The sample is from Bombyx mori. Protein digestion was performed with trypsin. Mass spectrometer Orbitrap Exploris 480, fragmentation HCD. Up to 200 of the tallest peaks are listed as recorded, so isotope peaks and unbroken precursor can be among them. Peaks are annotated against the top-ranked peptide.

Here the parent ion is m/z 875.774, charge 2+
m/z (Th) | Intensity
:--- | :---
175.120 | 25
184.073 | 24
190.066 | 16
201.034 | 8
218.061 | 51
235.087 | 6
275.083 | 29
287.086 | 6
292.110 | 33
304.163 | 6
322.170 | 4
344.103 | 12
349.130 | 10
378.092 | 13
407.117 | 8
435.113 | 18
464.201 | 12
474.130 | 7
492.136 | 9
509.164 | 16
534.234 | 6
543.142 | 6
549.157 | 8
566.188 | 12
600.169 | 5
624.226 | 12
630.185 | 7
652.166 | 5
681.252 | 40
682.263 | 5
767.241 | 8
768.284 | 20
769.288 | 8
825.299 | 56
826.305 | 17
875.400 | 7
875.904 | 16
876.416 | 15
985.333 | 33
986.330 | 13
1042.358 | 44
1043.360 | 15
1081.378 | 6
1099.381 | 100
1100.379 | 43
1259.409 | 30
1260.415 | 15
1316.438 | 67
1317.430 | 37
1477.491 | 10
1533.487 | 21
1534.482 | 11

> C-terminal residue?
Arginine, written R.

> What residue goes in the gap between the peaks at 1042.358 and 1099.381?
The residue matching the gap of 57.023 is glycine (G), residue mass 57.021.

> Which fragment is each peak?
- y1, 175.12
- y2, 304.16
- y3, 464.20
- y4, 624.23
- y5, 681.25
- y6, 768.28
- y7, 825.30
- y8, 985.33
- y9, 1042.36
- y10, 1099.38
- y11, 1259.41
- y12, 1316.44
- y14, 1533.49
- y14²⁺, 767.24
- b2, 218.06
- b3, 275.08
- b4, 435.11
- b5, 492.14
- b6, 652.17
- y10-H2O, 1081.38
- b5-H2O, 474.13
- a2, 190.07
- a4, 407.12
- internal C(+57.02)GC(+57.02), 378.09
- y6 isotope, 769.29
- y7 isotope, 826.31
- y8 isotope, 986.33
- y9 isotope, 1043.36
- y10 isotope, 1100.38
- y11 isotope, 1260.42
- y12 isotope, 1317.43
- y14 isotope, 1534.48

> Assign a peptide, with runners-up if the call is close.
GC(+57.02)GC(+57.02)GC(+57.02)GGC(+57.02)GSGC(+57.02)C(+57.02)ER
Probability correct: 0.99

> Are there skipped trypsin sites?
No.

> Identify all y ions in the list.
y1, y2, y3, y4, y5, y6, y7, y8, y9, y10, y11, y12 and y14.